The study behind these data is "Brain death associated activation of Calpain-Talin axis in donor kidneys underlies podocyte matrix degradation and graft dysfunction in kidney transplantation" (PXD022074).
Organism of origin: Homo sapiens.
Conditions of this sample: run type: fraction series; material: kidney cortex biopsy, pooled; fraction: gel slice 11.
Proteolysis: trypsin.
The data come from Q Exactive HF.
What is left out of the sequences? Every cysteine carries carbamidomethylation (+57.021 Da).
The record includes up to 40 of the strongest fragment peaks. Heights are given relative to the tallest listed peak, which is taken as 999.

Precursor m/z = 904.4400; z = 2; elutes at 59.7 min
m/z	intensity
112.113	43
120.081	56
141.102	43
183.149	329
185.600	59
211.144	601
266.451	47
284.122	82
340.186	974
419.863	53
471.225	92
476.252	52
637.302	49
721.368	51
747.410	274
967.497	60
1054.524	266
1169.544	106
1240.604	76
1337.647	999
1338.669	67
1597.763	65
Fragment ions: 747.410 (y7), 967.497 (y9), 1054.524 (y10), 1169.544 (y11), 1240.604 (y12), 1337.647 (y13), 1597.763 (y15), 211.144 (b2), 340.186 (b3), 471.225 (b4), 112.113 (a1), 183.149 (a2), 284.122 (internal-PAD)
Match: (+26.02)-LAEMPADSGYPAYLGAR
How sure: 0.85
Lower-ranked matches: none close
Theoretical neutral mass: 1806.8611 Da
Mass error: +2.4 ppm
Share of listed intensity explained: 89%
Bonds covered: 8 of 16
Source protein: V-type proton ATPase catalytic subunit A (ATP6V1A, P38606)
Location: 365-381
Neutral mass: 1806.865 Da